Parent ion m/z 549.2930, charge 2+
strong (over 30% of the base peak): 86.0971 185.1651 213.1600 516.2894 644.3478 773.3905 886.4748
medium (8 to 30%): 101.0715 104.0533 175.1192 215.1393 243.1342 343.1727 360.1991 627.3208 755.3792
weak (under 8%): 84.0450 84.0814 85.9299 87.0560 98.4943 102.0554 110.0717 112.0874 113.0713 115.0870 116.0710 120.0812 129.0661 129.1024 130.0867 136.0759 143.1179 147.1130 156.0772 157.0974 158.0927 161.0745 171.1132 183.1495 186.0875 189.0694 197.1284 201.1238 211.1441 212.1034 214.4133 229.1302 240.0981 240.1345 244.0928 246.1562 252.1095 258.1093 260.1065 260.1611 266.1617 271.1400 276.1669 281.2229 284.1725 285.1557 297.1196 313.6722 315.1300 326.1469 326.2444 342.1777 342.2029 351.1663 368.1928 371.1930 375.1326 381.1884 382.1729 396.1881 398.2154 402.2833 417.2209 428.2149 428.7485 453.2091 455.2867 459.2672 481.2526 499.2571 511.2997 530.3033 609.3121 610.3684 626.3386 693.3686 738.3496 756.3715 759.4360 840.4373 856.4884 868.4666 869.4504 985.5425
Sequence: MGADIVLNHK - secure
Formula: C47H80N14O14S | Intensity explained: 20% | Cleavages seen: 8 of 9 | Organism: Staphylococcus aureus
Fragment ions:
- Imm-K-NH3, 84.0814
- Imm-L/I, 86.0971
- Imm-N, 87.0560
- Imm-M, 104.0533
- Imm-H, 110.0717
- y1-H2O, 129.1024
- y1-NH3, 130.0867
- y1, 147.1130
- a2, 161.0745
- b2, 189.0694
- b3, 260.1065
- y2-H2O, 266.1617
- y2, 284.1725
- b4, 375.1326
- y3-NH3, 381.1884
- y3, 398.2154
- y4, 511.2997
- y5, 610.3684
Probably mixed in: LVIEQGVNAR/2 at m/z 549.82, with y1 175.1192, b2 213.1600, y2 246.1562, b3 326.2444, y3 360.1991, b4 455.2867, y4 459.2672, y5 516.2894, y6 644.3478, y7 773.3905, y8 886.4748, y9 985.5425

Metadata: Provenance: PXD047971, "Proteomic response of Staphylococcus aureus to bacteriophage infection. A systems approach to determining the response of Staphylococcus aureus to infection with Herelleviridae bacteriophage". The sample was taken from Staphylococcus aureus. The sample: strain: SA191REV (sequence type 239); material: cells; medium: LB. Protease: trypsin. Acquisition was done on Q Exactive HF.